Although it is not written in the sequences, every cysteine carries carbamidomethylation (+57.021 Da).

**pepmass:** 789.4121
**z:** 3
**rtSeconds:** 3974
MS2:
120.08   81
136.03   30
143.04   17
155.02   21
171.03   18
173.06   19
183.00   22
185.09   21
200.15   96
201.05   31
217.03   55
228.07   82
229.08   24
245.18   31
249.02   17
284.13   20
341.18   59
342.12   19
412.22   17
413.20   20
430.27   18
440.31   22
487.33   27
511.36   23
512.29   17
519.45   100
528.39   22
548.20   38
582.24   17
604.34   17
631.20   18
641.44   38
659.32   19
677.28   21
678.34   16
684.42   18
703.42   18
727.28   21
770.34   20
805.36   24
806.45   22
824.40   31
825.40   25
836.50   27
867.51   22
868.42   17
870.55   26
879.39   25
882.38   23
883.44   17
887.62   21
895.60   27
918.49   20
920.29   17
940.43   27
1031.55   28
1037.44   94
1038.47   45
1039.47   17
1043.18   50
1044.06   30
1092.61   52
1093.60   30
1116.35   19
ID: NIIVATGSEVTPFPGIEIDEEK[Label:13C(6)15N(2)]
Reliability: 0.99
Close rivals: none close
Error: +0.0 ppm
Share of listed intensity explained: 42%
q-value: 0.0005
Observed mass: 2365.214 Da
Stretches of unproven order: N1-I2, T6-T11, P12-F13, E17-D19
Explained peaks: 155.02 y1; 284.13 y2; 413.20 y3; 770.34 y6; 883.44 y7; 940.43 y8; 1037.44 y9; 519.45 y9++; 641.44 y11++; 228.07 b2; 341.18 b3; 440.31 b4; 511.36 b5; 867.51 b9-H2O; 200.15 a2; 412.22 a4; 120.08 F immonium; 1038.47 y9 isotope

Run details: Taxonomy: Saccharomyces cerevisiae. The study asks whether the conserved aspartic protease Ddi1 helps repair DNA-protein crosslinks in budding yeast. Chromatin from yeast lacking WSS1 and DDI1, complemented with either wild-type DDI1 or the protease-dead ddi1-D220A and treated with hydroxyurea, was compared by SILAC proteomics. Chromatin pellets in 8 M urea, reduced/alkylated, Benzonase plus LysC then trypsin digestion, C18 desalting; 50 cm C18 nano-LC (nLC1000) on Orbitrap Fusion, HCD/EThcD fragmentation, ion-trap MS/MS, SILAC quantification. Experimental condition: material: chromatin fraction. Digestion was done with trypsin. Which instrument and fragmentation? Orbitrap Fusion and HCD. Low-resolution MS/MS; allow 0.5 m/z on fragment masses.